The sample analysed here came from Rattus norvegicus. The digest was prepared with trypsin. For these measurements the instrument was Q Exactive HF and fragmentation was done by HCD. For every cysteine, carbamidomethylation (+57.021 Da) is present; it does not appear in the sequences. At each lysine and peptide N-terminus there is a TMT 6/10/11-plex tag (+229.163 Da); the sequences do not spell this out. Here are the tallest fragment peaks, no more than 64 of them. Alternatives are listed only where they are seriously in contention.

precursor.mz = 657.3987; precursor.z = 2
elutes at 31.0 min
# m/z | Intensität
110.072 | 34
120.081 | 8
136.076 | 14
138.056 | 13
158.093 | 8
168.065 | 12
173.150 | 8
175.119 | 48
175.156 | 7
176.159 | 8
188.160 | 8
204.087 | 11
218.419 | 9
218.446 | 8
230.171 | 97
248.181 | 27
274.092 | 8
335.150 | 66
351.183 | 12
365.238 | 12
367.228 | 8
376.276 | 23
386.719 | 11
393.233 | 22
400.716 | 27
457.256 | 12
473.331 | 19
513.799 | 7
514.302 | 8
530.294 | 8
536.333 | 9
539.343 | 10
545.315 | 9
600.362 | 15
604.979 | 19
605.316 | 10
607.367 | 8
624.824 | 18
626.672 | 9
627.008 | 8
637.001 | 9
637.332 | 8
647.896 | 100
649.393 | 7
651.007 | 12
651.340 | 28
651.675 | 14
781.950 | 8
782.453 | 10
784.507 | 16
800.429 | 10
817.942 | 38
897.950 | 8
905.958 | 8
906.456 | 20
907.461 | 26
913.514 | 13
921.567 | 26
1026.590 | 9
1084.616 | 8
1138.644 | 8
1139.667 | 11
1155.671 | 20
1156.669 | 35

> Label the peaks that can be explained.
y1 +R (175.119); y7 (784.507); y8 +H (921.567); b1 +Y (393.233); b2 +H (530.294); b4^2 +GN (351.183); b5 +V (800.429); b5^2 (400.716); b6 +I (913.514); b6^2 (457.256); b7 +L (1026.590); b7^2 (513.799); b8 +L (1139.667); y1-17 (158.093); a1 (365.238); imm. H (110.072); imm. Y (136.076); tag ion (230.171); b7^2 isotope (514.302)

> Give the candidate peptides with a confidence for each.
YHGNVILLR - 99%

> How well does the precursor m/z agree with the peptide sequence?
theoretical_mz=657.3982; error=+0.8 ppm.

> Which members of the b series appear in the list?
b1, b2, b4, b5, b6, b7 and b8.

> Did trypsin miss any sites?
None.

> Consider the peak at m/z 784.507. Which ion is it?
Identity of m/z 784.507: y7 - the last 7 residues (GNVILLR), charge 1+.